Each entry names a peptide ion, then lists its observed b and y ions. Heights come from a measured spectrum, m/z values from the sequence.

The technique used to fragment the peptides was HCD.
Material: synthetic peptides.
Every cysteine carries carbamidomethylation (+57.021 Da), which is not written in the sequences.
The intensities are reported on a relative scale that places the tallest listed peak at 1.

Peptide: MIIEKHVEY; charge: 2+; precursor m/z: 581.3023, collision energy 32
182.081|0.180 [y_1] 245.132|0.740 [b_2] 311.124|0.050 [y_2] 358.216|0.070 [b_3] 376.710|0.040 [b_6²⁺] 402.698|0.010 [y_6²⁺] 410.192|0.020 [y_3] 426.244|0.040 [b_7²⁺]
459.240|0.230 [y_7²⁺] 487.258|0.050 [b_4] 490.765|0.150 [b_8²⁺] 515.782|0.120 [y_8²⁺] 547.251|0.450 [y_4] 615.353|0.030 [b_5] 675.346|0.330 [y_5] 752.412|0.060 [b_6]
804.389|0.430 [y_6] 851.481|0.160 [b_7] 917.473|1.000 [y_7] 980.523|0.040 [b_8] 1030.557|0.150 [y_8]

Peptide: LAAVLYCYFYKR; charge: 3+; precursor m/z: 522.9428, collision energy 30
175.119|0.190 [y_1] 185.128|0.700 [b_2] 256.166|0.250 [b_3] 303.214|0.040 [y_2] 355.234|0.110 [b_4] 466.277|0.110 [y_3] 468.723|0.210 [y_6²⁺] 550.255|0.640 [y_7²⁺]
606.797|1.000 [y_8²⁺] 613.346|0.220 [y_4] 656.331|0.360 [y_9²⁺] 691.850|0.680 [y_10²⁺] 727.368|0.410 [y_11²⁺] 776.409|0.440 [y_5] 936.440|0.690 [y_6] 1099.503|0.650 [y_7]
1212.587|0.290 [y_8]

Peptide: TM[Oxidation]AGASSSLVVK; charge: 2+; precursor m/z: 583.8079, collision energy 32
147.113|0.130 [y_1] 246.181|0.190 [y_2] 249.090|0.600 [b_2] 320.127|0.150 [b_3] 345.250|0.100 [y_3] 377.149|0.060 [b_4] 448.186|0.030 [b_5] 458.334|0.040 [y_4]
533.284|0.030 [y_11²⁺] 545.366|0.050 [y_5] 632.398|0.100 [y_6] 719.430|0.250 [y_7] 790.467|0.140 [y_8] 822.366|0.020 [b_9] 847.488|0.510 [y_9] 918.525|1.000 [y_10]

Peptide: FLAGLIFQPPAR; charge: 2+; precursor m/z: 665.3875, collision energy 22
261.160|0.360 [b_2] 332.197|0.150 [b_3] 343.209|0.020 [y_3] 389.218|0.190 [b_4] 414.740|0.020 [y_7²⁺] 440.262|0.770 [y_4] 471.282|0.010 [y_8²⁺] 499.793|0.020 [y_9²⁺]
502.302|0.490 [b_5] 535.311|0.190 [y_10²⁺] 568.320|0.260 [y_5] 591.853|0.040 [y_11²⁺] 615.386|0.390 [b_6] 715.389|1.000 [y_6] 762.455|0.120 [b_7] 828.473|0.860 [y_7]
890.513|0.310 [b_8] 941.557|0.120 [y_8] 998.578|0.330 [y_9] 1069.615|0.520 [y_10]

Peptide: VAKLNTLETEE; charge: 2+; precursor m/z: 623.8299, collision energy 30
148.060|1.000 [y_1] 171.113|0.280 [b_2] 277.103|0.340 [y_2] 299.208|0.160 [b_3] 370.737|0.100 [b_7²⁺] 378.151|0.520 [y_3] 412.292|0.280 [b_4] 435.258|0.120 [b_8²⁺]
485.782|0.120 [b_9²⁺] 507.193|0.100 [y_4] 526.335|0.220 [b_5] 627.382|0.420 [b_6] 740.466|0.420 [b_7] 869.509|0.520 [b_8] 1076.547|0.200 [y_9] 1099.599|0.120 [b_10]
1147.584|0.100 [y_10]

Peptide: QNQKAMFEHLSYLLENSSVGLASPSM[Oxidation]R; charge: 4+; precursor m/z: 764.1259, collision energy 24
175.119|0.130 [y_1] 253.623|0.060 [y_4²⁺] 297.139|0.040 [y_5²⁺] 371.167|0.030 [b_3] 389.200|0.030 [y_7²⁺] 417.711|0.040 [y_8²⁺] 467.245|0.040 [y_9²⁺] 506.239|0.580 [y_4]
510.761|0.030 [y_10²⁺] 593.271|0.950 [y_5] 611.638|0.090 [b_15³⁺] 614.301|0.060 [b_10²⁺] 649.652|0.130 [b_16³⁺] 664.308|0.970 [y_6] 678.663|0.250 [b_17³⁺] 693.018|0.070 [y_19³⁺]
736.032|0.110 [y_20³⁺] 739.348|0.120 [b_12²⁺] 740.697|0.030 [b_19³⁺] 777.392|0.200 [y_7] 795.890|0.280 [b_13²⁺] 797.398|0.110 [b_21³⁺] 821.078|0.040 [b_22³⁺] 834.414|1.000 [y_8]
850.088|0.050 [b_23³⁺] 852.432|0.370 [b_14²⁺] 870.435|0.040 [y_16²⁺] 882.439|0.040 [b_24³⁺] 916.954|0.360 [b_15²⁺] 933.482|0.130 [y_9] 960.462|0.060 [b_26³⁺] 973.975|0.150 [b_16²⁺]
1017.491|0.140 [b_17²⁺] 1020.514|0.070 [y_10] 1039.023|0.050 [y_19²⁺] 1061.007|0.160 [b_18²⁺] 1110.541|0.100 [b_19²⁺] 1139.052|0.360 [b_20²⁺] 1195.594|0.030 [b_21²⁺]

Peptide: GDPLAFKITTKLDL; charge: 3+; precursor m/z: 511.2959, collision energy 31
132.102|0.167 [y_1] 173.056|0.167 [b_2] 247.129|0.154 [y_2] 270.108|0.269 [b_3] 345.705|0.051 [y_6²⁺] 360.213|0.038 [y_3] 383.193|0.051 [b_4] 402.247|0.026 [y_7²⁺]
454.230|0.090 [b_5] 466.295|0.282 [y_8²⁺] 488.308|0.167 [y_4] 539.829|0.410 [y_9²⁺] 575.348|1.000 [y_10²⁺] 589.356|0.308 [y_5] 601.298|0.090 [b_6] 631.890|0.731 [y_11²⁺]
643.379|0.038 [b_12²⁺] 680.416|0.398 [y_12²⁺] 690.403|0.616 [y_6] 700.893|0.038 [b_13²⁺] 729.393|0.038 [b_7] 803.487|0.359 [y_7] 842.477|0.038 [b_8] 931.582|0.090 [y_8]
1078.651|0.038 [y_9] 1149.688|0.026 [y_10]

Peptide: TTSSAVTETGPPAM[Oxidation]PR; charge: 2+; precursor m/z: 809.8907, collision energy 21
203.103|0.030 [b_2] 272.172|0.230 [y_2] 377.167|0.020 [b_4] 419.207|0.090 [y_3] 448.204|0.130 [b_5] 490.244|0.010 [y_4] 547.272|0.230 [b_6] 586.292|0.020 [y_11²⁺]
587.297|0.050 [y_5] 621.811|0.010 [y_12²⁺] 648.320|0.070 [b_7] 665.327|0.020 [y_13²⁺] 684.350|1.000 [y_6] 708.843|0.110 [y_14²⁺] 741.371|0.690 [y_7] 759.367|0.140 [y_15²⁺]
777.362|0.130 [b_8] 842.419|0.580 [y_8] 878.410|0.140 [b_9] 935.432|0.210 [b_10] 971.461|0.240 [y_9] 1032.484|0.020 [b_11] 1072.509|0.660 [y_10] 1171.578|0.230 [y_11]
1200.574|0.040 [b_13] 1242.615|0.050 [y_12] 1347.610|0.090 [b_14] 1416.679|0.030 [y_14]

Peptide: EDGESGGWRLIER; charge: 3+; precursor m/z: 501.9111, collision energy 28
175.119|0.040 [y_1] 245.077|0.010 [b_2] 302.098|0.020 [b_3] 304.162|0.010 [y_2] 343.719|0.020 [y_5²⁺] 417.246|0.020 [y_3] 436.759|0.030 [y_6²⁺] 465.269|0.100 [y_7²⁺]
493.780|0.470 [y_8²⁺] 530.330|0.020 [y_4] 537.296|1.000 [y_9²⁺] 601.817|0.090 [y_10²⁺] 630.328|0.400 [y_11²⁺] 687.842|0.100 [y_12²⁺]

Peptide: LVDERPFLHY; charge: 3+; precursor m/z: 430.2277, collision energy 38
182.081|0.220 [y_1] 213.160|0.100 [b_2] 319.140|1.000 [y_2] 328.187|0.010 [b_3] 338.676|0.020 [y_5²⁺] 416.727|0.050 [y_6²⁺] 432.224|0.070 [y_3] 457.229|0.070 [b_4]
481.248|0.170 [y_7²⁺] 538.762|0.090 [y_8²⁺] 579.293|0.020 [y_4] 588.296|0.050 [y_9²⁺] 613.330|0.020 [b_5] 676.345|0.090 [y_5] 832.446|0.030 [y_6] 857.452|0.550 [b_7]
961.489|0.030 [y_7] 970.536|0.010 [b_8] 1076.516|0.060 [y_8]

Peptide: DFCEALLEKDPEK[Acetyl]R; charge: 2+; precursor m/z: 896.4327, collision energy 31
175.119|0.090 [y_1] 263.103|0.070 [b_2] 345.224|0.140 [y_2] 423.133|0.100 [b_3] 552.176|0.030 [b_4] 571.320|1.000 [y_4] 585.330|0.030 [y_9²⁺] 620.848|0.030 [y_10²⁺]
623.213|0.240 [b_5] 685.370|0.020 [y_11²⁺] 686.347|0.130 [y_5] 736.297|0.110 [b_6] 765.385|0.120 [y_12²⁺] 814.442|0.200 [y_6] 838.919|0.070 [y_13²⁺] 943.484|0.290 [y_7]
1056.568|0.360 [y_8] 1169.652|0.180 [y_9] 1221.546|0.170 [b_10] 1240.690|0.100 [y_10] 1369.732|0.030 [y_11]

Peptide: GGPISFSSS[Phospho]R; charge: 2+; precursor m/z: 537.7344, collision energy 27
175.119|0.050 [y_1] 212.103|0.320 [b_3] 325.187|0.130 [b_4] 412.219|0.120 [b_5] 429.149|0.050 [y_3] 480.713|0.420 [y_8²⁺] 516.181|0.060 [y_4] 559.287|0.020 [b_6]
663.250|0.270 [y_5] 750.282|1.000 [y_6] 863.366|0.110 [y_7]